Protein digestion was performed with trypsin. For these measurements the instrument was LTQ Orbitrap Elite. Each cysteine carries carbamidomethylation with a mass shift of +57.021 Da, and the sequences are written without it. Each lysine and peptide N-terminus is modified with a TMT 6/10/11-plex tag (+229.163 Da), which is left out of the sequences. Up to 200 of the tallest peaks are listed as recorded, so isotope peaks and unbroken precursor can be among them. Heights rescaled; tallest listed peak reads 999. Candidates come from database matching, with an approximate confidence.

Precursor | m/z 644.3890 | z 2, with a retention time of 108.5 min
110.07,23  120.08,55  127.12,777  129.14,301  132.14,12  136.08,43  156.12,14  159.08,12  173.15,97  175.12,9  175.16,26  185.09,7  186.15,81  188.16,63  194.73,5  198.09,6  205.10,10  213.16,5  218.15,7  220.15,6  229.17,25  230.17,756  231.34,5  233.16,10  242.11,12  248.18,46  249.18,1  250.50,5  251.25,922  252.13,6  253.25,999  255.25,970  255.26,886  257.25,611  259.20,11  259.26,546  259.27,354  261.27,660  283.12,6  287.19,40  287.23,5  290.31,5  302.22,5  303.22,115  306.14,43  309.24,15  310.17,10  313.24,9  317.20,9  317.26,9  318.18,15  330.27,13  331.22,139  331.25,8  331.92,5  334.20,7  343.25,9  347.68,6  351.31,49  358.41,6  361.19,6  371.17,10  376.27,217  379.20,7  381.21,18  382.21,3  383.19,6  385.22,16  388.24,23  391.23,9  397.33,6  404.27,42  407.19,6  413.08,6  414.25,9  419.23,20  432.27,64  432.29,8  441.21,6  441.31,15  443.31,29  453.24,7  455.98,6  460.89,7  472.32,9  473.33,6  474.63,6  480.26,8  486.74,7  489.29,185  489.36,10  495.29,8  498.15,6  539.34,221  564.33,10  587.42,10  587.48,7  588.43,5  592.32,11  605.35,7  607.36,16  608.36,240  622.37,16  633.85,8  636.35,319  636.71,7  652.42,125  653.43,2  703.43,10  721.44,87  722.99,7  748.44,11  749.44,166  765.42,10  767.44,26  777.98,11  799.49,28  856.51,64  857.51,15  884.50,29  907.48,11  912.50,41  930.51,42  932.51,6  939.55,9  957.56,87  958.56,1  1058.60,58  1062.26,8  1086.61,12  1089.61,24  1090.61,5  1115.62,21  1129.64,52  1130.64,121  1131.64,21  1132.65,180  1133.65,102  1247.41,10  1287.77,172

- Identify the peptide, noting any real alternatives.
  TTGFLYK
Conf.: 99%

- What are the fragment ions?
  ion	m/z
imm(F)	120.08
tag reporter	127.12
tag reporter	129.14
imm(Y)	136.08
whole tag	230.17
a1+	303.22
b1+	331.22
y1+	376.27
a2+	404.27
b2-H2O+	414.25
b2+	432.27
b3+	489.29
y2+	539.34
a4+	608.36
b4+	636.35
y3+	652.42
y3+ iso1	653.43
a5+	721.44
b5+	749.44
y4+	799.49
y5+	856.51
y5+ iso1	857.51
a6+	884.50
b6+	912.50
y6-H2O+	939.55
y6+	957.56
y6+ iso1	958.56
precursor+	1287.77

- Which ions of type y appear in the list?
  y1, y2, y3, y4, y5 and y6.